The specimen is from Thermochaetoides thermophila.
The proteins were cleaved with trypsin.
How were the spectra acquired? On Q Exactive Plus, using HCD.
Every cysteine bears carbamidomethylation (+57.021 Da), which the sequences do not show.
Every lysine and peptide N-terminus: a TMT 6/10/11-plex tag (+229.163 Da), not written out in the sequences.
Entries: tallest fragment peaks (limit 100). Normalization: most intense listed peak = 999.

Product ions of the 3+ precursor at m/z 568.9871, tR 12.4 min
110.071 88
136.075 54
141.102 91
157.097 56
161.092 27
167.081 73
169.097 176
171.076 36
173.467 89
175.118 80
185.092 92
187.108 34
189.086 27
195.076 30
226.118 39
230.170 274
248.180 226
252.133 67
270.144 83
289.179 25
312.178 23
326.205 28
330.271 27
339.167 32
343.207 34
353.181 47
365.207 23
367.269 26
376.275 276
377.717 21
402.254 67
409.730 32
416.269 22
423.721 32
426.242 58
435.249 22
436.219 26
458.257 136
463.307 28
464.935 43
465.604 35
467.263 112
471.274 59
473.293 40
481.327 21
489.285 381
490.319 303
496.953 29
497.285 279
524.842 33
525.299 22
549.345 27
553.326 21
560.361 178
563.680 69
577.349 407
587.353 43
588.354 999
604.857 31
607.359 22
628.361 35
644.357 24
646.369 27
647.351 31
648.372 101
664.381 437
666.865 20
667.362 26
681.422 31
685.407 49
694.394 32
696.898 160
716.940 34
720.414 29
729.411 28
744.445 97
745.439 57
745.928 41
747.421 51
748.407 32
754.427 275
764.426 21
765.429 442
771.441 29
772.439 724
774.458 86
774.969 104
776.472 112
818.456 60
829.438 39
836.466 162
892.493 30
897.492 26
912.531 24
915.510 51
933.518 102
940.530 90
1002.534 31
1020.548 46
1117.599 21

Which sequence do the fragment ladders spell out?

The precursor ion at m/z 568.9871 carries charge 3+, so its neutral mass is 1703.939 Da.

y ions, from the C-terminus, starting at water plus a proton (19.018):
y1 376.275: +357.257 = K(+229.16)
y2 490.319: +114.044 = N
y3 577.349: +87.030 = S
y4 664.381: +87.032 = S
y5 765.429: +101.048 = T
y6 836.466: +71.037 = A
y7 933.518: +97.052 = P
y8 1020.548: +87.030 = S
y9 1117.599: +97.051 = P
Whole peptide (MH+) minus the last y ion: 587.35 = an unread stretch

b series read N-terminus first; origin at a proton (1.007):
b2 402.254: +401.247 = a gap (could be A + T, after taking off the terminal +229.16, in either order)
b3 489.285: +87.031 = S
b4 588.354: +99.069 = V
b5 685.407: +97.053 = P
b6 772.439: +87.032 = S
b8 940.530: +168.091 = a gap (could be A + P, in either order)

These singly charged ions give only part of the sequence: <401.247>SVPSPATSSNK.

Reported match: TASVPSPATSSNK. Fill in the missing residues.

- (+229.16)-TA: calculated 401.248, observed 401.247
The whole peptide comes to 1703.946 Da, against 1703.939 measured.

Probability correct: 99%
Fragment ions: 376.275 [y1]; 490.319 [y2]; 577.349 [y3]; 289.179 [y3^2]; 664.381 [y4]; 765.429 [y5]; 836.466 [y6]; 933.518 [y7]; 467.263 [y7^2]; 1020.548 [y8]; 1117.599 [y9]; 402.254 [b2]; 489.285 [b3]; 588.354 [b4]; 685.407 [b5]; 772.439 [b6]; 940.530 [b8]; 473.293 [y2-17]; 646.369 [y4-18]; 647.351 [y4-17]; 747.421 [y5-18]; 748.407 [y5-17]; 818.456 [y6-18]; 409.730 [y6-18^2]; 915.510 [y7-18]; 458.257 [y7-18^2]; 1002.534 [y8-18]; 471.274 [b3-18]; 754.427 [b6-18]; 560.361 [a4]; 744.445 [a6]; 912.531 [a8]; 141.102 [int PA-28]; 157.097 [int PS-28]; 161.092 [int TS-28]; 167.081 [int PS-18]; 169.097 [int PA]; 171.076 [int TS-18]; 185.092 [int PS]; 187.108 [int SV]; 189.086 [int TS]; 252.133 [int PAT-18]; 270.144 [int PAT]; 353.181 [int PSPA]; 230.170 [tag ion]